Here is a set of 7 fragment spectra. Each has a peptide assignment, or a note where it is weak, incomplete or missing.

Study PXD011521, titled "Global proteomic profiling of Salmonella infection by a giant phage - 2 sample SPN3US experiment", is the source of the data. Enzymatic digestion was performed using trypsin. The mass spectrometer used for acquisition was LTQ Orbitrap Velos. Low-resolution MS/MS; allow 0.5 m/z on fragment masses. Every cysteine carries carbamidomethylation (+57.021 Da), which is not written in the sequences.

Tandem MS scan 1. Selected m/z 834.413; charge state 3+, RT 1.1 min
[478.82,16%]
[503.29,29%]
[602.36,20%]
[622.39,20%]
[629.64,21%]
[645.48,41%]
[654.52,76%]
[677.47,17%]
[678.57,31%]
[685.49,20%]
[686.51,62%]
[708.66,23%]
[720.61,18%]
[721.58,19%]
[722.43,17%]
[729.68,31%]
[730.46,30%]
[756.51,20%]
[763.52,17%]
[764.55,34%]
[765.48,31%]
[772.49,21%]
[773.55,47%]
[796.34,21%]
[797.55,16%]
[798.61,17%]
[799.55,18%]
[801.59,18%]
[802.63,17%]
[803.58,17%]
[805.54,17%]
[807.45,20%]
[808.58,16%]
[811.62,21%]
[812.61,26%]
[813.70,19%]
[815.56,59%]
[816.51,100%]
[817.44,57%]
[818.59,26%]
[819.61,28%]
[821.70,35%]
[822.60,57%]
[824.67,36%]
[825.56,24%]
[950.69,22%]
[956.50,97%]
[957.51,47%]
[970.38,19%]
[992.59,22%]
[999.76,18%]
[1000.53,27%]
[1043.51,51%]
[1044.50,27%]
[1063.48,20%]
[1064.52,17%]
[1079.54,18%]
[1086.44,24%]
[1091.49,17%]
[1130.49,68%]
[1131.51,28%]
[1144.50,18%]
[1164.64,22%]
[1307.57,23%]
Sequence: EYH[+15.9949]AAPALQGFGISSPEQVSAAVR 0.60; or EYHAAP[+15.9949]ALQGFGISSPEQVSAAVR 0.10
These differ only in where the modification sits.
Peak labels for the leading candidate:
[478.82,16%] y9++
[503.29,29%] y5
[602.36,20%] y6
[622.39,20%] y12++
[629.64,21%] ?
[645.48,41%] ?
[654.52,76%] ?
[677.47,17%] b13-H2O++
[678.57,31%] ?
[685.49,20%] ?
[686.51,62%] b13++
[708.66,23%] ?
[720.61,18%] ?
[721.58,19%] ?
[722.43,17%] ?
[729.68,31%] b14++
[730.46,30%] ?
[756.51,20%] ?
[763.52,17%] ?
[764.55,34%] b15-H2O++
[765.48,31%] ?
[772.49,21%] ?
[773.55,47%] b15++
[796.34,21%] ?
[797.55,16%] ?
[798.61,17%] ?
[799.55,18%] ?
[801.59,18%] ?
[802.63,17%] ?
[803.58,17%] ?
[805.54,17%] ?
[807.45,20%] ?
[808.58,16%] ?
[811.62,21%] ?
[812.61,26%] ?
[813.70,19%] ?
[815.56,59%] ?
[816.51,100%] ?
[817.44,57%] ?
[818.59,26%] ?
[819.61,28%] ?
[821.70,35%] b16++
[822.60,57%] ?
[824.67,36%] ?
[825.56,24%] ?
[950.69,22%] b18++
[956.50,97%] y9
[957.51,47%] ?
[970.38,19%] ?
[992.59,22%] ?
[999.76,18%] ?
[1000.53,27%] ?
[1043.51,51%] y10
[1044.50,27%] y10 isotope
[1063.48,20%] ?
[1064.52,17%] ?
[1079.54,18%] ?
[1086.44,24%] ?
[1091.49,17%] ?
[1130.49,68%] y11
[1131.51,28%] y11 isotope
[1144.50,18%] ?
[1164.64,22%] ?
[1307.57,23%] ?

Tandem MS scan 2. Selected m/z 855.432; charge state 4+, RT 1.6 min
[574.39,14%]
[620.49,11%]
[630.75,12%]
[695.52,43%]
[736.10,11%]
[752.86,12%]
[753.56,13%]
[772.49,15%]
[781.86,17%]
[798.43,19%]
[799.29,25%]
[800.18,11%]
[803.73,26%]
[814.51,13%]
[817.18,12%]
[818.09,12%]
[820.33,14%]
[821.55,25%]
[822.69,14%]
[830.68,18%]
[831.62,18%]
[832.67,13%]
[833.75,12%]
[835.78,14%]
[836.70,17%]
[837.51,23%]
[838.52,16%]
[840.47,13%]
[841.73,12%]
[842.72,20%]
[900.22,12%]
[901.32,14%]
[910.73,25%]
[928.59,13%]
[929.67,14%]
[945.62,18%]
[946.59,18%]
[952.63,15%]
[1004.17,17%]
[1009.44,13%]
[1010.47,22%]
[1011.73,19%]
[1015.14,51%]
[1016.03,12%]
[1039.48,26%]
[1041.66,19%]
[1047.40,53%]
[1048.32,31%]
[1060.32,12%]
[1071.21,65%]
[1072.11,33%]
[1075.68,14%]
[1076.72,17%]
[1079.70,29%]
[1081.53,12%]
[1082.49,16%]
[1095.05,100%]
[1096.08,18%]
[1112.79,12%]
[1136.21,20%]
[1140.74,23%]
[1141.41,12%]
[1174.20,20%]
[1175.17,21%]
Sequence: NVHLSGGVGIGGVLEPLQANPTIIEDNCFIGAR via the M+1 peak 0.50; or NVHLSGGVGIGGVLEPLQAN[+0.9840]PTIIEDNCFIGAR 0.15; or NVHLSGGVGIGGVLEPLQ[+0.9840]ANPTIIEDNCFIGAR 0.10
Peak labels for the leading candidate:
[574.39,14%] ?
[620.49,11%] ?
[630.75,12%] ?
[695.52,43%] b15++
[736.10,11%] ?
[752.86,12%] ?
[753.56,13%] ?
[772.49,15%] ?
[781.86,17%] ?
[798.43,19%] ?
[799.29,25%] ?
[800.18,11%] ?
[803.73,26%] ?
[814.51,13%] ?
[817.18,12%] ?
[818.09,12%] ?
[820.33,14%] ?
[821.55,25%] b9
[822.69,14%] b9 isotope
[830.68,18%] ?
[831.62,18%] ?
[832.67,13%] ?
[833.75,12%] ?
[835.78,14%] ?
[836.70,17%] ?
[837.51,23%] y7
[838.52,16%] y7 isotope
[840.47,13%] ?
[841.73,12%] ?
[842.72,20%] ?
[900.22,12%] b19++
[901.32,14%] ?
[910.73,25%] ?
[928.59,13%] ?
[929.67,14%] ?
[945.62,18%] ?
[946.59,18%] ?
[952.63,15%] y8
[1004.17,17%] ?
[1009.44,13%] ?
[1010.47,22%] ?
[1011.73,19%] ?
[1015.14,51%] y18++
[1016.03,12%] ?
[1039.48,26%] ?
[1041.66,19%] ?
[1047.40,53%] b22-H2O++
[1048.32,31%] ?
[1060.32,12%] ?
[1071.21,65%] ?
[1072.11,33%] ?
[1075.68,14%] ?
[1076.72,17%] ?
[1079.70,29%] y19++
[1081.53,12%] y9
[1082.49,16%] ?
[1095.05,100%] ?
[1096.08,18%] ?
[1112.79,12%] b23++
[1136.21,20%] y20++
[1140.74,23%] ?
[1141.41,12%] ?
[1174.20,20%] ?
[1175.17,21%] ?

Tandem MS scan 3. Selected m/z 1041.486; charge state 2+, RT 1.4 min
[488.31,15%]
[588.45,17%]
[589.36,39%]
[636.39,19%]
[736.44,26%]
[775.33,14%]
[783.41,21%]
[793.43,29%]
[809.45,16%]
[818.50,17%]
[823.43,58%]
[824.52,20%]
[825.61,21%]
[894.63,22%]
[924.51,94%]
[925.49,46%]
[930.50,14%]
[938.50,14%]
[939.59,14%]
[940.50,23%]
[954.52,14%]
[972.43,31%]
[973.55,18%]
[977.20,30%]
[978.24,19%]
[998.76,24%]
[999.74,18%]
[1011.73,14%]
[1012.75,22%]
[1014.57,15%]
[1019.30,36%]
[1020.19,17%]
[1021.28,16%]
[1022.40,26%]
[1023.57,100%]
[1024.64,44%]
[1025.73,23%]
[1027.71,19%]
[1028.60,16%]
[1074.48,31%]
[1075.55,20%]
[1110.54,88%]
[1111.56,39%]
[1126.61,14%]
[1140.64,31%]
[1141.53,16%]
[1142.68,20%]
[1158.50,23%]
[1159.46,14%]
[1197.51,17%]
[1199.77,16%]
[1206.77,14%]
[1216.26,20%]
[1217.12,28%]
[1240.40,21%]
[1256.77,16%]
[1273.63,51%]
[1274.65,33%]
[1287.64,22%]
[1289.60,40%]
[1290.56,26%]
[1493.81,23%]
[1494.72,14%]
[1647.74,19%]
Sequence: EYGVGSDVYSVTSFTELAR via the M+2 peak 0.90
Peak labels:
[488.31,15%] y4
[588.45,17%] ?
[589.36,39%] y5
[636.39,19%] ?
[736.44,26%] y6
[775.33,14%] ?
[783.41,21%] ?
[793.43,29%] ?
[809.45,16%] ?
[818.50,17%] ?
[823.43,58%] y7
[824.52,20%] y7 isotope
[825.61,21%] ?
[894.63,22%] y17++
[924.51,94%] y8
[925.49,46%] y8 isotope
[930.50,14%] ?
[938.50,14%] ?
[939.59,14%] ?
[940.50,23%] ?
[954.52,14%] ?
[972.43,31%] ?
[973.55,18%] ?
[977.20,30%] ?
[978.24,19%] ?
[998.76,24%] ?
[999.74,18%] ?
[1011.73,14%] ?
[1012.75,22%] ?
[1014.57,15%] ?
[1019.30,36%] ?
[1020.19,17%] ?
[1021.28,16%] ?
[1022.40,26%] ?
[1023.57,100%] y9
[1024.64,44%] y9 isotope
[1025.73,23%] ?
[1027.71,19%] ?
[1028.60,16%] ?
[1074.48,31%] ?
[1075.55,20%] ?
[1110.54,88%] y10
[1111.56,39%] y10 isotope
[1126.61,14%] ?
[1140.64,31%] ?
[1141.53,16%] ?
[1142.68,20%] ?
[1158.50,23%] ?
[1159.46,14%] ?
[1197.51,17%] ?
[1199.77,16%] ?
[1206.77,14%] ?
[1216.26,20%] ?
[1217.12,28%] ?
[1240.40,21%] ?
[1256.77,16%] ?
[1273.63,51%] y11
[1274.65,33%] y11 isotope
[1287.64,22%] ?
[1289.60,40%] ?
[1290.56,26%] ?
[1493.81,23%] ?
[1494.72,14%] ?
[1647.74,19%] ?

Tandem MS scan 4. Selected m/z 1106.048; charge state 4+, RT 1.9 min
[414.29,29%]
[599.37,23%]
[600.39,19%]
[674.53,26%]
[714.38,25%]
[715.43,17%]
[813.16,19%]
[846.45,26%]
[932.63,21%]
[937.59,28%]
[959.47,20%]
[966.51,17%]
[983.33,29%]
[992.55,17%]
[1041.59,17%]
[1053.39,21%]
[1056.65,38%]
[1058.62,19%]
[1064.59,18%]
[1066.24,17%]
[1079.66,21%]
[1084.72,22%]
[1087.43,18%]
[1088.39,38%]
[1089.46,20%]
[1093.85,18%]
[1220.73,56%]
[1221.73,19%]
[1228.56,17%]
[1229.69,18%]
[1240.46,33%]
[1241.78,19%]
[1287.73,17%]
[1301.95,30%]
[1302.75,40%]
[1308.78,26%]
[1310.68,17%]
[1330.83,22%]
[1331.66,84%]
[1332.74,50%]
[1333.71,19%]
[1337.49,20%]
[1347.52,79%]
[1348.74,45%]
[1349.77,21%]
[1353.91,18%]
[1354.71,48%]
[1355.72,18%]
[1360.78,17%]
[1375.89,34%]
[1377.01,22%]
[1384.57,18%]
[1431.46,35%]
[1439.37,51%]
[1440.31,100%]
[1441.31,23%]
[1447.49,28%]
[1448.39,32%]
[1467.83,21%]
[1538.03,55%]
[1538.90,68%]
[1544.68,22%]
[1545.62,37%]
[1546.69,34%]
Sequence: unknown

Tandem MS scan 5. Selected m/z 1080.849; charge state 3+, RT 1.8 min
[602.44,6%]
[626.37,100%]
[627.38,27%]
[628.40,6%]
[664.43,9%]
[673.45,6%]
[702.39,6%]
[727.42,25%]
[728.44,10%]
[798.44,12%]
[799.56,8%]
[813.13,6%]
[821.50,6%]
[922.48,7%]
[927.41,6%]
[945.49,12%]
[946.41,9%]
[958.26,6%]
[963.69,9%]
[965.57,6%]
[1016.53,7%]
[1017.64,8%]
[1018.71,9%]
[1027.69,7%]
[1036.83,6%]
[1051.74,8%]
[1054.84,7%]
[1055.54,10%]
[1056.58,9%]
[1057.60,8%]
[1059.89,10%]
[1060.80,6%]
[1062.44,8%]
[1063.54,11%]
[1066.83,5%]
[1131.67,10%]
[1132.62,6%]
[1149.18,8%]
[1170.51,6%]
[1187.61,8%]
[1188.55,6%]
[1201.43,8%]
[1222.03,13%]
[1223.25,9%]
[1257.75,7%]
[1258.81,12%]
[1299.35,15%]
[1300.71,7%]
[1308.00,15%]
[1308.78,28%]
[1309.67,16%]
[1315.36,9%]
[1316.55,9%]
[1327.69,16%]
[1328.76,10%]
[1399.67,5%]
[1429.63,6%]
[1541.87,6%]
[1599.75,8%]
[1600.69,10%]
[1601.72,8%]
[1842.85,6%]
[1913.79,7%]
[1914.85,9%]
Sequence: EATESEVEQALQNAVN[+0.9840]QAPVWFATPPQER 0.40; or EATESEVEQALQNAVNQ[+0.9840]APVWFATPPQER 0.35
These differ only in where the modification sits.
Peak labels for the leading candidate:
[602.44,6%] ?
[626.37,100%] y5
[627.38,27%] y5 isotope
[628.40,6%] ?
[664.43,9%] y11++
[673.45,6%] ?
[702.39,6%] ?
[727.42,25%] y6
[728.44,10%] y6 isotope
[798.44,12%] y7
[799.56,8%] y7 isotope
[813.13,6%] ?
[821.50,6%] y14++
[922.48,7%] ?
[927.41,6%] y8-H2O
[945.49,12%] y8
[946.41,9%] y8 isotope
[958.26,6%] ?
[963.69,9%] y17++
[965.57,6%] ?
[1016.53,7%] ?
[1017.64,8%] ?
[1018.71,9%] y18-H2O++
[1027.69,7%] y18++
[1036.83,6%] ?
[1051.74,8%] ?
[1054.84,7%] ?
[1055.54,10%] b20++
[1056.58,9%] ?
[1057.60,8%] ?
[1059.89,10%] ?
[1060.80,6%] ?
[1062.44,8%] ?
[1063.54,11%] ?
[1066.83,5%] ?
[1131.67,10%] y9
[1132.62,6%] y9 isotope
[1149.18,8%] ?
[1170.51,6%] b11-NH3
[1187.61,8%] b11
[1188.55,6%] b11 isotope
[1201.43,8%] ?
[1222.03,13%] b22++
[1223.25,9%] ?
[1257.75,7%] b23++
[1258.81,12%] ?
[1299.35,15%] b24-H2O++
[1300.71,7%] ?
[1308.00,15%] b24++
[1308.78,28%] ?
[1309.67,16%] ?
[1315.36,9%] ?
[1316.55,9%] ?
[1327.69,16%] y11
[1328.76,10%] y11 isotope
[1399.67,5%] ?
[1429.63,6%] b13
[1541.87,6%] ?
[1599.75,8%] b15
[1600.69,10%] ?
[1601.72,8%] ?
[1842.85,6%] b17
[1913.79,7%] b18
[1914.85,9%] b18 isotope

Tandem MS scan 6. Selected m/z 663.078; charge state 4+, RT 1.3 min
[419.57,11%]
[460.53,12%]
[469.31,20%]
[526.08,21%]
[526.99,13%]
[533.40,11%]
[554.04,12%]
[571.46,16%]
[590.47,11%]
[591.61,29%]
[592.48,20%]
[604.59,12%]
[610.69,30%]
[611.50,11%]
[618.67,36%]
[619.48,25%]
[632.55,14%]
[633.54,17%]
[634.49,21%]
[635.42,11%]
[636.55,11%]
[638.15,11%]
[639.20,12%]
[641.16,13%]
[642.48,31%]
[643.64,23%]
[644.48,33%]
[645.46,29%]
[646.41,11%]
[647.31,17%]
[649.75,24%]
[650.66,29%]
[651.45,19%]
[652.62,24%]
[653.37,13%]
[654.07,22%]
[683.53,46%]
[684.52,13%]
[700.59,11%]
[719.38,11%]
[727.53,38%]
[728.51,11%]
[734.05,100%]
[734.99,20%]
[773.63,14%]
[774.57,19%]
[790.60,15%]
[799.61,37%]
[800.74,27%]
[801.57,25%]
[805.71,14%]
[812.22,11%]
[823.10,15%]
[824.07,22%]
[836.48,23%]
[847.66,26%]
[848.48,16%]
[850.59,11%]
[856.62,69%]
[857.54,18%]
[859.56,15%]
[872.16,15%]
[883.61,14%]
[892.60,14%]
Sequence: SKLENM[+15.9949]FAN[+0.9840]MTEGEVHEVNIVLK 0.45; or SKLENM[+15.9949]FANMTEGEVHEVNIVLK via the M+1 peak 0.40
Peak labels for the leading candidate:
[419.57,11%] ?
[460.53,12%] ?
[469.31,20%] ?
[526.08,21%] ?
[526.99,13%] ?
[533.40,11%] ?
[554.04,12%] ?
[571.46,16%] ?
[590.47,11%] ?
[591.61,29%] ?
[592.48,20%] ?
[604.59,12%] ?
[610.69,30%] ?
[611.50,11%] ?
[618.67,36%] y11++
[619.48,25%] ?
[632.55,14%] ?
[633.54,17%] ?
[634.49,21%] ?
[635.42,11%] ?
[636.55,11%] ?
[638.15,11%] ?
[639.20,12%] ?
[641.16,13%] ?
[642.48,31%] ?
[643.64,23%] ?
[644.48,33%] y17+++
[645.46,29%] ?
[646.41,11%] ?
[647.31,17%] ?
[649.75,24%] ?
[650.66,29%] ?
[651.45,19%] ?
[652.62,24%] ?
[653.37,13%] ?
[654.07,22%] ?
[683.53,46%] y12++
[684.52,13%] ?
[700.59,11%] ?
[719.38,11%] b6
[727.53,38%] ?
[728.51,11%] ?
[734.05,100%] y13++
[734.99,20%] ?
[773.63,14%] ?
[774.57,19%] ?
[790.60,15%] ?
[799.61,37%] y14++
[800.74,27%] ?
[801.57,25%] ?
[805.71,14%] ?
[812.22,11%] ?
[823.10,15%] ?
[824.07,22%] ?
[836.48,23%] ?
[847.66,26%] ?
[848.48,16%] ?
[850.59,11%] ?
[856.62,69%] ?
[857.54,18%] ?
[859.56,15%] ?
[872.16,15%] ?
[883.61,14%] ?
[892.60,14%] y16++

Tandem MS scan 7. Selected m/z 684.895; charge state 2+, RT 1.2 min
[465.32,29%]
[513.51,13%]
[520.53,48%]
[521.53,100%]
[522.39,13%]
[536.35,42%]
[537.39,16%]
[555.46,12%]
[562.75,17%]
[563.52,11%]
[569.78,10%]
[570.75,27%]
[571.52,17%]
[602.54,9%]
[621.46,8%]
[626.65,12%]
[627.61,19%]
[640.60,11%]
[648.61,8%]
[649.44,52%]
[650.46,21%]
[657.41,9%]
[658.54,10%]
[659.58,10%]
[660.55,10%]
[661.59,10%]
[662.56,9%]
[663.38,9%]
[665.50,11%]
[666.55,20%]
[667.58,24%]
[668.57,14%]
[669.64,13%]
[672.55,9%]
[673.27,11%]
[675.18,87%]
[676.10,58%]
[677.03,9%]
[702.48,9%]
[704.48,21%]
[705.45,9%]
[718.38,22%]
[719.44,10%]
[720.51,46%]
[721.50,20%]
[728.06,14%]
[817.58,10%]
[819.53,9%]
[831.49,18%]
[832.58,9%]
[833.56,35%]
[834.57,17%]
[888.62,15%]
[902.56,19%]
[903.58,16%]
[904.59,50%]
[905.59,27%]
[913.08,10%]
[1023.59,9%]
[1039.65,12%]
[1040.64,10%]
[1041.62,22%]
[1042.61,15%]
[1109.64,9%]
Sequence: DLVHAIP[+15.9949]LYAIK 0.70
Peak labels:
[465.32,29%] b4
[513.51,13%] ?
[520.53,48%] ?
[521.53,100%] y9++
[522.39,13%] ?
[536.35,42%] b5
[537.39,16%] b5 isotope
[555.46,12%] ?
[562.75,17%] ?
[563.52,11%] ?
[569.78,10%] ?
[570.75,27%] ?
[571.52,17%] ?
[602.54,9%] ?
[621.46,8%] ?
[626.65,12%] ?
[627.61,19%] y11++
[640.60,11%] ?
[648.61,8%] ?
[649.44,52%] b6
[650.46,21%] b6 isotope
[657.41,9%] ?
[658.54,10%] ?
[659.58,10%] ?
[660.55,10%] ?
[661.59,10%] ?
[662.56,9%] ?
[663.38,9%] ?
[665.50,11%] ?
[666.55,20%] ?
[667.58,24%] ?
[668.57,14%] ?
[669.64,13%] ?
[672.55,9%] ?
[673.27,11%] ?
[675.18,87%] ?
[676.10,58%] ?
[677.03,9%] ?
[702.48,9%] ?
[704.48,21%] ?
[705.45,9%] ?
[718.38,22%] ?
[719.44,10%] ?
[720.51,46%] y6
[721.50,20%] y6 isotope
[728.06,14%] ?
[817.58,10%] ?
[819.53,9%] ?
[831.49,18%] ?
[832.58,9%] ?
[833.56,35%] y7
[834.57,17%] y7 isotope
[888.62,15%] ?
[902.56,19%] ?
[903.58,16%] ?
[904.59,50%] y8
[905.59,27%] y8 isotope
[913.08,10%] ?
[1023.59,9%] ?
[1039.65,12%] ?
[1040.64,10%] ?
[1041.62,22%] y9
[1042.61,15%] y9 isotope
[1109.64,9%] b10